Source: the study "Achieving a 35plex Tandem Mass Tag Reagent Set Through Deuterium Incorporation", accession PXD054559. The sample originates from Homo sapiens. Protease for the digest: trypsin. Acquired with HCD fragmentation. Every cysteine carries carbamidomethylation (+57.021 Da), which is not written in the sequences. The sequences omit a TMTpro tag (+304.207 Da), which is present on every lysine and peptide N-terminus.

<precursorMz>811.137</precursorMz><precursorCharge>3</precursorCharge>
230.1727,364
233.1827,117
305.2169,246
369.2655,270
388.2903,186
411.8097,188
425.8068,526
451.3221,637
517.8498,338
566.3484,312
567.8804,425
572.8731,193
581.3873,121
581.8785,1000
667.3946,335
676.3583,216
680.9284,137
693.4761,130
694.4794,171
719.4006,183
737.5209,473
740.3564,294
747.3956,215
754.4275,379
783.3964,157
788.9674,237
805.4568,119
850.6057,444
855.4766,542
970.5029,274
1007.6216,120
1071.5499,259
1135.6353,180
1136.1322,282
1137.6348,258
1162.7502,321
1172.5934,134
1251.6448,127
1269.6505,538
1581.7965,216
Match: KLPSQPTTDTSTDK 99%
Modifications: only the fixed ones
Chemical formula: C87[13C]21H182N20[15N]6O35
Monoisotopic mass: 2430.3788 Da
Explained intensity: 69%
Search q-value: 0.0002
From protein: Biorientation of chromosomes in cell division protein 1-like 1 (BOD1L1, Q8NFC6)
Residues: 236-249
Protein's organism: Homo sapiens
Measured neutral mass: 2430.389 Da
Ions assigned:
230.1727,364 (none)
233.1827,117 (none)
305.2169,246 (tag ion)
369.2655,270 (b1 2+)
388.2903,186 (none)
411.8097,188 (none)
425.8068,526 (b2 2+)
451.3221,637 (y1)
517.8498,338 (b4 2+)
566.3484,312 (y2)
567.8804,425 (none)
572.8731,193 (b5-H2O 2+)
581.3873,121 (none)
581.8785,1000 (b5 2+)
667.3946,335 (y3)
676.3583,216 (none)
680.9284,137 (b7 2+)
693.4761,130 (none)
694.4794,171 (none)
719.4006,183 (none)
737.5209,473 (b1)
740.3564,294 (none)
747.3956,215 (none)
754.4275,379 (y4)
783.3964,157 (none)
788.9674,237 (b9 2+)
805.4568,119 (precursor-NH3 3+)
850.6057,444 (b2)
855.4766,542 (y5)
970.5029,274 (y6)
1007.6216,120 (none)
1071.5499,259 (y7)
1135.6353,180 (none)
1136.1322,282 (none)
1137.6348,258 (none)
1162.7502,321 (b5)
1172.5934,134 (y8)
1251.6448,127 (y9-H2O)
1269.6505,538 (y9)
1581.7965,216 (y12)